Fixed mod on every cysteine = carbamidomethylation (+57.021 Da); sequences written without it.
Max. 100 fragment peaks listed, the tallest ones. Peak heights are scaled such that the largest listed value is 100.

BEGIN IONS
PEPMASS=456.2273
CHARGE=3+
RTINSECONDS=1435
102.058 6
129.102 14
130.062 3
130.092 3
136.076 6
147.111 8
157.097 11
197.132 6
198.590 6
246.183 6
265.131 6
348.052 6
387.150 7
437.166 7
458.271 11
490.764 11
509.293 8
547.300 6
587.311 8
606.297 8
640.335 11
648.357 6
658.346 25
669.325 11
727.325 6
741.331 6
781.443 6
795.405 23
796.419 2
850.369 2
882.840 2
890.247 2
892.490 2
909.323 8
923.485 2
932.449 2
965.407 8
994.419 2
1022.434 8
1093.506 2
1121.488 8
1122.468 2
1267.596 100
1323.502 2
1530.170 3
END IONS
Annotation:
mz,ion
147.111,y1 +K
246.183,y2 +V
795.405,y6
923.485,y7 +K
490.764,y8++ +G
1267.596,y11 +GDD
157.097,b2 +VG
387.150,b4 +DD
1121.488,b10
129.102,a2
Candidates, best first:
#1 VGDDGKFECLVK | 99%
Modifications: only the fixed ones; Elemental formula: C59H95N15O20S; Error: +0.2 ppm; Explained intensity: 48%; Bond coverage: 7 of 11; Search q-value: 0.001; Species: Cicer arietinum; Precursor neutral mass: 1365.660 Da; Stretches of unproven order: F7-L10

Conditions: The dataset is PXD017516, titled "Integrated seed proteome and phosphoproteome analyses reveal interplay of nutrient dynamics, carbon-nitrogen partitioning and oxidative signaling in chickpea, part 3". Source species: Cicer arietinum. Proteins were proteolysed with trypsin. MS/MS acquired on TripleTOF 6600.